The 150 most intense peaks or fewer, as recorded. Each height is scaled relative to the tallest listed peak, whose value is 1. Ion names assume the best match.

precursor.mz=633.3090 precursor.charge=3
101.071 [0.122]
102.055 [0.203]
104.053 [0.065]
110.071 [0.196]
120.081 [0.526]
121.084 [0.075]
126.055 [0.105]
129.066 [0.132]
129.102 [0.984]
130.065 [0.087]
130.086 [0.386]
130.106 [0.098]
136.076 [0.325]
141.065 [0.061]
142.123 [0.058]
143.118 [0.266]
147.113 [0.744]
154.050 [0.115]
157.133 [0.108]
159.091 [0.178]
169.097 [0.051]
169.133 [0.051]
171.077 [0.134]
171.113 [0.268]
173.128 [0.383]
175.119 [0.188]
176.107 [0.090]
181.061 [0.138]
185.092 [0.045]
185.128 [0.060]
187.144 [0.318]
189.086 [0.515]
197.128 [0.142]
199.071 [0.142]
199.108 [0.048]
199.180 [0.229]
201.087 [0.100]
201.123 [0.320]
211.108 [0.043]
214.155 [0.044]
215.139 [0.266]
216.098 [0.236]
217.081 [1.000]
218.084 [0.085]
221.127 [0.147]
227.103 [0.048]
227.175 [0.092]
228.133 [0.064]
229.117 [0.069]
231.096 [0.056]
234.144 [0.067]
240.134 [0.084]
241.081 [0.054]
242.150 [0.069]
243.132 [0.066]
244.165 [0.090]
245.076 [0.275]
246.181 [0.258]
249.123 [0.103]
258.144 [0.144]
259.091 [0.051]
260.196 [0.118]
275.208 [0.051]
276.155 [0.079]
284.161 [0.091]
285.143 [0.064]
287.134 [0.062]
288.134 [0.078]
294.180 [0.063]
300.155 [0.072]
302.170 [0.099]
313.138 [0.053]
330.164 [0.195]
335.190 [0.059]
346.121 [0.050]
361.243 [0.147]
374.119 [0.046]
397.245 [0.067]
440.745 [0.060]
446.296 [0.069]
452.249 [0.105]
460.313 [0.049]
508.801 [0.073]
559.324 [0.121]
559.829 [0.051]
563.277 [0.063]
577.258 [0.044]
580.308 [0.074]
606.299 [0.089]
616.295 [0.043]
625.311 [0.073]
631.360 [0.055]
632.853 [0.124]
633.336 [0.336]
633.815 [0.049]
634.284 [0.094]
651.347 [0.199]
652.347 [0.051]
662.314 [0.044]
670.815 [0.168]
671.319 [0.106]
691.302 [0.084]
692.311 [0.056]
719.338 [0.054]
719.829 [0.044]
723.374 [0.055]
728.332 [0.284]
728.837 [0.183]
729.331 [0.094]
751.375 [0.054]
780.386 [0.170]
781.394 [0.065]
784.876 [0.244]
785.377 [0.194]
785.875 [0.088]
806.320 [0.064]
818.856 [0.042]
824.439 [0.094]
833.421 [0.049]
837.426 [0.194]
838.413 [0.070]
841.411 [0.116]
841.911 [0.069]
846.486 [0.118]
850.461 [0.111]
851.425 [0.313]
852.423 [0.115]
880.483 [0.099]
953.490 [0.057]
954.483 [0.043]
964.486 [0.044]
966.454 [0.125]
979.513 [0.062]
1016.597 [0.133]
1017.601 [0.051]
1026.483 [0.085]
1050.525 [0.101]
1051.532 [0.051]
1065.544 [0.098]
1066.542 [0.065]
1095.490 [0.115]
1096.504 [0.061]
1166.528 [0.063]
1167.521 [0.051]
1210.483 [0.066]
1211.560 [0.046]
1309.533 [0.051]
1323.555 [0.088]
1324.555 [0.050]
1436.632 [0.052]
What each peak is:
  147.113 y1
  246.181 y2
  173.128 y3++
  446.296 y4
  880.483 y7
  440.745 y7++
  606.299 y10++
  670.815 y11++
  728.332 y12++
  784.876 y13++
  841.411 y14++
  217.081 b2
  330.164 b3
  129.102 y1-H2O
  130.086 y1-NH3
  215.139 y4-NH3++
  662.314 y11-NH3++
  199.071 b2-H2O
  189.086 a2
  302.170 a3
  346.121 internal ESE
  102.055 Imm-E
  136.076 Imm-Y
  130.106 y1-H2O M+1
  218.084 b2 M+1
  671.319 y11++ M+1
  728.837 y12++ M+1
  785.377 y13++ M+1
  785.875 y13++ M+2
  841.911 y14++ M+1
Call: SEILDESEDYRDTVVK (confidence 0.99)
Modifications: none | Elemental formula: C80H128N20O33 | Precursor error: +5.2 ppm | Intensity explained: 38% | Cleavages seen: 10 of 15 | Precursor neutral mass: 1896.905 Da | Residues whose order the peaks leave open: S1-E2, S7-D9, Y10-D12

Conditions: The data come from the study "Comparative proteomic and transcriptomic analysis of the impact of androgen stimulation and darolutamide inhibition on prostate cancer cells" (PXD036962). Biological source: Homo sapiens. Experimental condition: strain: VCaP; material: prostate cancer cell line. Cleaved with trypsin. Instrument used: Q Exactive Plus. Fragmentation used: HCD.